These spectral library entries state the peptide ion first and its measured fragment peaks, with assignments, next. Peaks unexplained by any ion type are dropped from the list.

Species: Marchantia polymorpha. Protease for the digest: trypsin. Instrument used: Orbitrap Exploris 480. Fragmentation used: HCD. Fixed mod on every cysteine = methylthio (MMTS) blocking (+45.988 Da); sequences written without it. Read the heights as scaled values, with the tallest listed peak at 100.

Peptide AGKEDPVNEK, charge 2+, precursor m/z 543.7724
129.102 100 y(1)-H2O
130.086 14 y(1)-NH3
147.113 16 y(1)
186.124 32 int(GK)
240.134 6 b(3)-NH3
257.160 8 b(3)
258.144 8 y(2)-H2O
276.156 7 y(2)
386.202 11 b(4)
390.198 23 y(3)
440.213 9 int(PVNE)
479.743 13 y(8) 2+
501.229 22 b(5)
508.255 16 y(9) 2+
569.290 9 y(5)-NH3
586.319 49 y(5)
701.344 14 y(6)
812.376 11 y(7)-H2O
830.387 36 y(7)
ID confidence: confident

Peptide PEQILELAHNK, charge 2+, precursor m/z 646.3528
129.102 9 y(1)-H2O
130.086 4 y(1)-NH3
147.113 7 y(1)
199.107 65 a(2)
209.092 3 b(2)-H2O
209.103 6 int(AH)
214.154 9 int(QI-CO)
227.102 70 b(2)
240.098 8 int(EQ-H2O)
242.150 6 int(QI)
243.132 5 int(LE)
244.128 9 y(2)-NH3
252.109 11 int(HN)
258.108 11 int(EQ)
261.155 30 y(2)
322.188 5 int(LAH)
323.146 3 int(AHN)
327.165 6 a(3)
338.207 3 int(ILE-H2O)
355.160 100 b(3)
356.216 4 int(ILE)
380.204 4 y(3)-H2O
381.187 9 y(3)-NH3
398.214 40 y(3)
440.250 11 a(4)
451.228 5 int(ELAH)
452.224 3 y(4)-NH3
468.244 23 b(4)
469.250 31 y(4)
484.275 3 int(EQIL)
524.299 9 y(9)-H2O 2+
553.333 7 a(5)
573.296 3 b(10) 2+
581.331 6 b(5)
582.335 25 y(5)
637.842 4 prec-NH3 2+
693.366 8 y(6)-H2O
694.354 4 y(6)-NH3
710.371 7 b(6)
711.377 37 y(6)
806.452 6 y(7)-H2O
807.435 8 y(7)-NH3
823.457 4 b(7)
824.461 64 y(7)
894.493 4 b(8)
920.518 6 y(8)-NH3
937.545 39 y(8)
1031.550 6 b(9)
1047.592 6 y(9)-H2O
1048.578 24 y(9)-NH3
1065.603 26 y(9)
1176.633 4 y(10)-H2O
1177.626 5 y(10)-NH3
1194.646 22 y(10)
ID confidence: confident